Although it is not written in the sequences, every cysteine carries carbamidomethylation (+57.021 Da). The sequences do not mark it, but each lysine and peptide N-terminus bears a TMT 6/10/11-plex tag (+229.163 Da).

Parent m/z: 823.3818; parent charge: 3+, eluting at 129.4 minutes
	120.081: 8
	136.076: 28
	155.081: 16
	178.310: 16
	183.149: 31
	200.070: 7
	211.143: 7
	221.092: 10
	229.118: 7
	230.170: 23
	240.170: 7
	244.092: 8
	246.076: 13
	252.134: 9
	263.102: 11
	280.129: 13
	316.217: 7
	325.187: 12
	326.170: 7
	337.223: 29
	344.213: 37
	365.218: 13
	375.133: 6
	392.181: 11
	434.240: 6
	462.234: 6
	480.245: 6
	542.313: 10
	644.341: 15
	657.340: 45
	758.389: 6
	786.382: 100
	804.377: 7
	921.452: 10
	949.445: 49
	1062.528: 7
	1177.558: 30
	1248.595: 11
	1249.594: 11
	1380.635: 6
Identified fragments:
ion	m/z
imm F	120.081
imm Y	136.076
PG internal	155.081
PI-CO internal	183.149
PI internal	211.143
cleaved tag	230.170
NE internal	244.092
PGP internal	252.134
y2-NH3	263.102
y2	280.129
a1	316.217
PIN internal	325.187
b1	344.213
PGPI internal	365.218
MNE internal	375.133
b3	542.313
y6	644.341
b4	657.340
a5	758.389
b5	786.382
a6	921.452
b6	949.445
b7	1062.528
b9	1248.595
b9 iso1	1249.594
First choice: NPTDEYLEGMMNEAPGPINF [0.90]
Elemental formula: C105[13C]4H163N24[15N]O36S2
Precursor error: -0.1 ppm
Intensity explained: 75%
Bonds covered: 9 of 19
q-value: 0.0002
Precursor neutral mass: 2467.124 Da
Cleavage: one end was not made by the enzyme

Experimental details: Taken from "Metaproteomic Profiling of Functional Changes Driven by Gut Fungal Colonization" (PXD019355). The sample derives from Mus musculus. Gnotobiotic mice were colonized with a bacterial consortium, a fungal consortium, both, or kept germ-free to study how gut fungi change the host proteome. Jejunal tissue was analysed with TMT 6-plex labelling, with several samples mixed in each run. The sample: material: jejunal tissue. The sample was digested using trypsin. Fragmentation by HCD; spectra measured on Orbitrap Fusion Lumos.